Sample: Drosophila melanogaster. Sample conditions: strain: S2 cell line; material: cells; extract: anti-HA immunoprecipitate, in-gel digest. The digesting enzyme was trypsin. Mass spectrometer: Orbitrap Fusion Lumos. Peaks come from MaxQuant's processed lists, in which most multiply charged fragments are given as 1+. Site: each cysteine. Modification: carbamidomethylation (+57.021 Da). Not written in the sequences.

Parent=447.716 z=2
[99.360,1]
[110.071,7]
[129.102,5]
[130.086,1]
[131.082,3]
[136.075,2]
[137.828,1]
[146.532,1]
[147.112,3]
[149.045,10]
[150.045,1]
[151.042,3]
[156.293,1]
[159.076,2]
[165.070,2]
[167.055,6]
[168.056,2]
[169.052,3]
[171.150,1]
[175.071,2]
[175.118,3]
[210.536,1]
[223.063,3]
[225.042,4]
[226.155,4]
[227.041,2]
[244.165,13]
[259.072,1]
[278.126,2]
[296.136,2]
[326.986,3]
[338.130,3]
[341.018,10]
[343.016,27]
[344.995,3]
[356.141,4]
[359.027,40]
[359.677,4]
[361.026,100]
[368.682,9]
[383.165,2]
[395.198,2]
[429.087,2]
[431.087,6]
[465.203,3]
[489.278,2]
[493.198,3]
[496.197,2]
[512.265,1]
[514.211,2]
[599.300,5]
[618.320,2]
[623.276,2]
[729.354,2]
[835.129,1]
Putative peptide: SAHSMHPK (secure)
Calculated monoisotopic mass: 893.4178 Da | Cleavages seen: 6 of 7 | Termini: one end was not made by the enzyme | Order not shown by the fragments: S1-A2
Fragment ions: {"244.165": "y2", "368.682": "y6^2+", "110.071": "imm(H)", "129.102": "y1-H2O", "599.300": "y5", "359.677": "y6-H2O^2+", "226.155": "y2-H2O", "147.112": "y1", "131.082": "a2", "383.165": "b4", "496.197": "b5-H2O", "296.136": "b3", "278.126": "b3-H2O", "395.198": "y7-H2O^2+", "514.211": "b5", "159.076": "b2", "512.265": "y4", "130.086": "y1-NH3"}